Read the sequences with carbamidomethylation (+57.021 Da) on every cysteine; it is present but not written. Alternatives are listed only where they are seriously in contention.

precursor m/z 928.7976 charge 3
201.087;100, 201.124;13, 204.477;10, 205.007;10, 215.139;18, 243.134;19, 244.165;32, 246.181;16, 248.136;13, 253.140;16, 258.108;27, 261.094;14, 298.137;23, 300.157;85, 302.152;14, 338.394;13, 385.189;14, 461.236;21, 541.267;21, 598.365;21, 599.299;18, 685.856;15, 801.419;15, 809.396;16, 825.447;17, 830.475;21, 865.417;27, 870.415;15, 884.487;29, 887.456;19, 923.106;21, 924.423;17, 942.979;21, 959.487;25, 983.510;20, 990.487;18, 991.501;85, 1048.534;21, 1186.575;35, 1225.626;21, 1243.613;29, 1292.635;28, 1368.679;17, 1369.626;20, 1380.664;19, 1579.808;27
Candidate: AEVIEFNPGFTPDNKYVEIM(+15.99)EVVK
Confidence: fairly high, 90%
Mods: oxidation on M20
Matched intensity: 39%
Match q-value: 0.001
Protein: Electron transfer flavoprotein FAD-binding domain protein (etfA, B0M9M9)
Protein positions: 191-214
Precursor neutral mass: 2783.371 Da
Residues whose order the peaks leave open: A1-E2, E5-F6, G9-T11, P12-V22, V23-K24
Peak labels:
201.087;100 [b2], 201.124;13 [unknown], 204.477;10 [unknown], 205.007;10 [unknown], 215.139;18 [unknown], 243.134;19 [unknown], 244.165;32 [unknown], 246.181;16 [y2], 248.136;13 [unknown], 253.140;16 [unknown], 258.108;27 [unknown], 261.094;14 [unknown], 298.137;23 [unknown], 300.157;85 [b3], 302.152;14 [PGF internal], 338.394;13 [unknown], 385.189;14 [unknown], 461.236;21 [unknown], 541.267;21 [unknown], 598.365;21 [unknown], 599.299;18 [unknown], 685.856;15 [unknown], 801.419;15 [unknown], 809.396;16 [unknown], 825.447;17 [unknown], 830.475;21 [unknown], 865.417;27 [unknown], 870.415;15 [unknown], 884.487;29 [unknown], 887.456;19 [unknown], 923.106;21 [unknown], 924.423;17 [unknown], 942.979;21 [y16^2], 959.487;25 [unknown], 983.510;20 [unknown], 990.487;18 [unknown], 991.501;85 [y17^2], 1048.534;21 [y18^2], 1186.575;35 [y20^2], 1225.626;21 [unknown], 1243.613;29 [unknown], 1292.635;28 [y22^2], 1368.679;17 [unknown], 1369.626;20 [unknown], 1380.664;19 [unknown], 1579.808;27 [y13]

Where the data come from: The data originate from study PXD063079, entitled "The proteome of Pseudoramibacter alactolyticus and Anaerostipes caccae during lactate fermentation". The study covers Anaerostipes caccae and Pseudoramibacter alactolyticus. Experimental condition: material: cells; time: mid-exponential phase. Digestion was done with trypsin. The spectra come from Q Exactive, and fragmentation was by HCD.